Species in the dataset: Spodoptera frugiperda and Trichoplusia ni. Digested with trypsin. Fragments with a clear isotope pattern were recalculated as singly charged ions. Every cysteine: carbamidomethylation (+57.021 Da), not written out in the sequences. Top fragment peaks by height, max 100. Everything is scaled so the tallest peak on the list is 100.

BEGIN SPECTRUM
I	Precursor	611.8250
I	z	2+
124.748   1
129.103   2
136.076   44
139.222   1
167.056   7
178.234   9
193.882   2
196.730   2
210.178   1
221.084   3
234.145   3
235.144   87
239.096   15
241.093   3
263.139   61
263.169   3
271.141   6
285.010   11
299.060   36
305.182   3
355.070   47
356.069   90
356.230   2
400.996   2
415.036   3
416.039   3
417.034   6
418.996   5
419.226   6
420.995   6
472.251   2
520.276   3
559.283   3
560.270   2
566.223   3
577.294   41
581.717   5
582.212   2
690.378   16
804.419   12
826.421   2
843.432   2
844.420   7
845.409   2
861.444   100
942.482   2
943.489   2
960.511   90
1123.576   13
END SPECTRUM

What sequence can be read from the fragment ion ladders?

The precursor sits at m/z 611.8250 with charge 2+, so the neutral mass is 1221.635 Da.

Start at 19.018 (water plus a proton) and follow the y series from the C-terminus:
y2 234.145: +215.127 = perhaps K + S (order unknown)
y3 305.182: +71.037 = A
y5 520.276: +215.094 = perhaps N + T, or Q + S (order unknown)
y6 577.294: +57.018 = G
y7 690.378: +113.084 = L/I
y9 861.444: +171.066 = perhaps G + N (order unknown)
y10 960.511: +99.067 = V
y11 1123.576: +163.065 = Y
From the last y ion to the whole peptide (MH+): 99.07 = V

b series | from N-terminus | start H+ (1.007):
b2 263.139: +262.132 = perhaps V + Y (order unknown)
b(n) 419.226: +156.087 = perhaps R, or G + V (order unknown)
b(n) 804.419: +385.193 = a gap, left open

The complement of y 861.444 lies 57.02 from b 419.226: G
The complement of y 690.378 lies 114.05 from b 419.226: N
The complement of y 520.276 lies 101.04 from b 804.419: T
The complement of y 305.182 lies 114.05 from b 804.419: N

Partial sequence: VYVGNLGTNA<gap 215.127>. Any L could be I.

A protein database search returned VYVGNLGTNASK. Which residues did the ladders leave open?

The gap of 215.127 is SK, calculated 215.127.
Peptide mass: 1221.635 Da (calculated).

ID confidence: near certain
Fragment annotation:
mz,ion
129.103,y1-H2O
136.076,imm. Y
234.145,y2
235.144,a2
263.139,b2
271.141,int(VGN)
305.182,y3
419.226,b4
472.251,y10-NH3++
520.276,y5
559.283,y6-H2O
560.270,y6-NH3
577.294,y6
690.378,y7
804.419,b8
843.432,y9-H2O
844.420,y9-NH3
861.444,y9
943.489,y10-NH3
960.511,y10
1123.576,y11